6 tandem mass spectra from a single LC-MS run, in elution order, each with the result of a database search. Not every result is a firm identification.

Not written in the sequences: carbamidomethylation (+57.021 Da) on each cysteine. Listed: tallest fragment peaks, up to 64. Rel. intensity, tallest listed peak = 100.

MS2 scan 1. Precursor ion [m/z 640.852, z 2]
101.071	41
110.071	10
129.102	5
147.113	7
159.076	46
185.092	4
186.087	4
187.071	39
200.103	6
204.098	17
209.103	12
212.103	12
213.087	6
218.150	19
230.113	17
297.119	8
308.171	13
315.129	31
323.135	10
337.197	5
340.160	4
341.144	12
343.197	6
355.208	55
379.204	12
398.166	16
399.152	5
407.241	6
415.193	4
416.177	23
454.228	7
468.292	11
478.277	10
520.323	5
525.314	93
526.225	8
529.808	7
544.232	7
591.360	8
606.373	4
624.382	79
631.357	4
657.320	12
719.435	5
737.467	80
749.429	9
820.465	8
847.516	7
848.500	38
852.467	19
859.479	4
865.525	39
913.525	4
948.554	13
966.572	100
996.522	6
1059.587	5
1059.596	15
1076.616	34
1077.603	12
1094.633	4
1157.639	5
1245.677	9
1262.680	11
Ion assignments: y1 at 147.11 | y2 at 218.15 | y3 at 355.21 | y4 at 468.29 | y5 at 525.31 | y6 at 624.38 | y7 at 737.47 | y8 at 865.53 | y9 at 966.57 | y10 at 1094.63 | b2 at 187.07 | b3 at 315.13 | b4 at 416.18 | b5 at 544.23 | b6 at 657.32 | y1-H2O at 129.10 | y3-H2O at 337.20 | y8-NH3 at 848.50 | y9-H2O at 948.55 | y10-H2O at 1076.62 | y10-NH3 at 1077.60 | b3-H2O at 297.12 | b4-H2O at 398.17 | b4-NH3 at 399.15 | b5-H2O at 526.23 | a2 at 159.08 | int AQ at 200.10 | int HA at 209.10 | int QT-H2O at 212.10 | int QT at 230.11 | int GLH at 308.17 | int TQL at 343.20 | int VGLH at 407.24 | imm Q at 101.07 | imm H at 110.07
ID: DAQTQLVGLHAK [99%]

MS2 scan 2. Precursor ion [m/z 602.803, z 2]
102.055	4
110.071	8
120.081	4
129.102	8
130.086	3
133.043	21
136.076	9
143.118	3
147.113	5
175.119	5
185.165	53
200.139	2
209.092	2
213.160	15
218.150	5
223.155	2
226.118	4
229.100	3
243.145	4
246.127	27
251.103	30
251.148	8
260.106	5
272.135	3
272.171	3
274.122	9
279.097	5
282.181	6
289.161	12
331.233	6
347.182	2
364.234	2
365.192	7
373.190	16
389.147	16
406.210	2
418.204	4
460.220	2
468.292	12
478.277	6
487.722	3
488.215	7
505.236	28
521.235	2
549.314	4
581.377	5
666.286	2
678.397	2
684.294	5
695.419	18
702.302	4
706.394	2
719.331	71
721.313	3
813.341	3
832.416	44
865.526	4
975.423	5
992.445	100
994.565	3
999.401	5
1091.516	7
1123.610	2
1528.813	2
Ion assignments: y1 at 175.12 | y2 at 289.16 | y3 at 418.20 | y4 at 505.24 | y6 at 719.33 | y7 at 832.42 | y8 at 992.45 | y9 at 1091.52 | b2 at 213.16 | b3 at 373.19 | y2-NH3 at 272.14 | y6-NH3 at 702.30 | y8-NH3 at 975.42 | y8-H2O^2 at 487.72 | a2 at 185.17 | int CL-CO at 246.13 | int VC at 260.11 | int CL at 274.12 | int CLD at 389.15 | int VCLD at 488.22 | imm E at 102.06 | imm C(cam) at 133.04
ID: LVCLDVSENR [99%]
Probably mixed in: DYNKYEEGINIHLAK/3 at m/z 602.97, with y1 at 147.11 | y2 at 218.15 | b2 at 279.10 | y3 at 331.23 | y4 at 468.29 | b4 at 521.24 | y5 at 581.38 | b5 at 684.29 | y6 at 695.42 | b6 at 813.34 | y8 at 865.53 | y9 at 994.57 | b8 at 999.40 | y10 at 1123.61 | y13 at 1528.81

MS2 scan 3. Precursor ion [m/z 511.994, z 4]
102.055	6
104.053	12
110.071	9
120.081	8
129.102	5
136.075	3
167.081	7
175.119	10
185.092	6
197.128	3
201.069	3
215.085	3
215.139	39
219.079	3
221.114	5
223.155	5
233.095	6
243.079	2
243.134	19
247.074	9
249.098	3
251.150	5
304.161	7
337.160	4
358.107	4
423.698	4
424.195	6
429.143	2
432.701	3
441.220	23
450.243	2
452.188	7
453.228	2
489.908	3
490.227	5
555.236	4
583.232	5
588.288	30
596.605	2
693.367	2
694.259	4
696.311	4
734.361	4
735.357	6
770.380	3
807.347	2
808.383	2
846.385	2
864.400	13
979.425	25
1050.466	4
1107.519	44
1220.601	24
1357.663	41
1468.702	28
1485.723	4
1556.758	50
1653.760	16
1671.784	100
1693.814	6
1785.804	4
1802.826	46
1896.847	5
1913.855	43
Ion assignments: y1 at 175.12 | y2 at 304.16 | y3 at 441.22 | y3^2 at 221.11 | y4 at 588.29 | y5 at 735.36 | y6 at 864.40 | y6^2 at 432.70 | y7 at 979.43 | y8 at 1107.52 | y9 at 1220.60 | y10 at 1357.66 | y10^3 at 453.23 | y11 at 1485.72 | y12 at 1556.76 | y13 at 1671.78 | y14 at 1802.83 | b2 at 243.13 | y3-NH3 at 424.20 | y6-H2O at 846.39 | y6-H2O^2 at 423.70 | y11-NH3 at 1468.70 | y11-H2O^2 at 734.36 | y13-H2O at 1653.76 | y14-NH3 at 1785.80 | y15-H2O at 1913.86 | b7-H2O at 807.35 | a2 at 215.14 | int MD-CO at 219.08 | int HI-CO at 223.16 | int MD at 247.07 | int HI at 251.15 | int AQH at 337.16 | int AQHI at 450.24 | int DAQH at 452.19 | imm E at 102.06 | imm M at 104.05 | imm H at 110.07 | imm F at 120.08
ID: LEMDAQHIKDEFFHER [99%]

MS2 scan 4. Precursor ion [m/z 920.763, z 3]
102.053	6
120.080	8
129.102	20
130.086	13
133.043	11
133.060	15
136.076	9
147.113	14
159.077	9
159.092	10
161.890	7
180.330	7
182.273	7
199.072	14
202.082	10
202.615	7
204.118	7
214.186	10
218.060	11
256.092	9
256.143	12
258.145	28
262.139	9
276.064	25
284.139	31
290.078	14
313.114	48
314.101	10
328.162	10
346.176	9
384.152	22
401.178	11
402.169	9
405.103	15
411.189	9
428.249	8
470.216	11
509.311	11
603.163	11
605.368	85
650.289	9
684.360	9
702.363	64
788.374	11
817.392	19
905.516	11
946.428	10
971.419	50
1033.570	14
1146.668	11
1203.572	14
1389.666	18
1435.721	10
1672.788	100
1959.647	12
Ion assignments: y1 at 147.11 | y2 at 262.14 | y6 at 702.36 | y7 at 817.39 | y8 at 946.43 | y10 at 1203.57 | y11 at 1389.67 | y12^2 at 788.37 | y13 at 1672.79 | b5 at 402.17 | y1-H2O at 129.10 | y1-NH3 at 130.09 | y6-H2O at 684.36 | b2-H2O at 199.07 | b3-H2O at 256.09 | b4-H2O at 313.11 | b5-H2O at 384.15 | b11-H2O at 971.42 | a1 at 102.05 | int TG at 159.08 | int SGG at 202.08 | int CG at 218.06 | int PW-CO at 256.14 | int EK at 258.15 | int PW at 284.14 | int PWW at 470.22 | imm C(cam) at 133.04 | imm W at 159.09
ID: ESGGACGITGVVPWWEKEDPTELDK [90%]

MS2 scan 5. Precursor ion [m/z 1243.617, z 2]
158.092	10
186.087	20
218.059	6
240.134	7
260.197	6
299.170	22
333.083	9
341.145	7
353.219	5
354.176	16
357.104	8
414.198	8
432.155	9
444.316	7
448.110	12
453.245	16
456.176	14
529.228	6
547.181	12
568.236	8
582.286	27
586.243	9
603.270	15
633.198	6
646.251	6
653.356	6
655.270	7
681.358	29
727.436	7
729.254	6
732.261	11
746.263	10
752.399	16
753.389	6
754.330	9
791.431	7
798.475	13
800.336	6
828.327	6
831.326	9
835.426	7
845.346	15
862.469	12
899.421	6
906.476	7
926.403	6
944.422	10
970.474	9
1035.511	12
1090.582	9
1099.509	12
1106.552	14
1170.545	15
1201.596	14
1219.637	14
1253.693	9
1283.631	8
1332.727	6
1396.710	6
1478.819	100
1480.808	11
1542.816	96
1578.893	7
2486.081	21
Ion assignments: y2 at 260.20 | y4 at 444.32 | y7 at 791.43 | y8 at 862.47 | y10 at 1090.58 | y16 at 1542.82 | b2 at 186.09 | b3 at 299.17 | b4 at 414.20 | b5 at 529.23 | b6 at 586.24 | b8 at 845.35 | b9 at 944.42 | y7-CH4SO at 727.44 | y8-CH4SO at 798.48 | y16-CH4SO at 1478.82 | b6-H2O at 568.24 | b7-NH3 at 729.25 | b8-NH3 at 828.33 | b9-H2O at 926.40 | a2 at 158.09 | int DGC at 333.08 | int VVPG at 353.22 | int PGAGA at 354.18 | int DGCV at 432.16 | int DDGC at 448.11 | int PGAGAV at 453.25
ID: NAIDDGCVVPGAGAVEVAM[Oxidation]AEALIK [99%]

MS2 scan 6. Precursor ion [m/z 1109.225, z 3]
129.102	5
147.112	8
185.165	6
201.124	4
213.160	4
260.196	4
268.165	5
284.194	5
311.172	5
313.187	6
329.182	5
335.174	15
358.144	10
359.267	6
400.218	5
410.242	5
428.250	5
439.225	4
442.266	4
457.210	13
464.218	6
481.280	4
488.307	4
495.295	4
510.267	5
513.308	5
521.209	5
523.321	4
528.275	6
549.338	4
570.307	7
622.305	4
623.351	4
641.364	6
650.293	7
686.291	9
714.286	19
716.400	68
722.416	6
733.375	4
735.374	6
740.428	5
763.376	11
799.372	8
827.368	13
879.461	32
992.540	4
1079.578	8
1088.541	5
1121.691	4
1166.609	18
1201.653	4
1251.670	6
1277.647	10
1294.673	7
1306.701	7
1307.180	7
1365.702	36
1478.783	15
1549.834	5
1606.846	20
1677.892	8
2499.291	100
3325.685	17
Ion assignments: y1 at 147.11 | y3 at 335.17 | y4 at 464.22 | y7 at 735.37 | y23 at 2499.29 | y24^2 at 1306.70 | b6 at 714.29 | b7 at 827.37 | y1-H2O at 129.10 | b7-CH4SO at 763.38 | a2 at 201.12 | a6 at 686.29 | a7 at 799.37 | int LPG at 268.17 | int QSAL at 400.22
ID: DISM[Oxidation]NHLPGLLTSLLGLRPECEQSALEGMK [60%]; else none of these [40%]
Probably mixed in: LVAGSLAGAIAQSSIYPMEVLK/2 at m/z 1109.61, with b2 at 213.16 | y2 at 260.20 | b3 at 284.19 | y3 at 359.27 | b5 at 428.25 | y4 at 488.31 | y6 at 716.40 | b9 at 740.43 | y7 at 879.46 | y8 at 992.54 | y9 at 1079.58 | y10 at 1166.61 | y11 at 1294.67 | y12 at 1365.70 | y13 at 1478.78 | y14 at 1549.83 | y15 at 1606.85 | y16 at 1677.89

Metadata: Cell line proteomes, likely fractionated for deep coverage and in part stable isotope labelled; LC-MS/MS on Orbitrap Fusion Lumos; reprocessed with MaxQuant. Digested with trypsin. Which instrument? Orbitrap Fusion Lumos.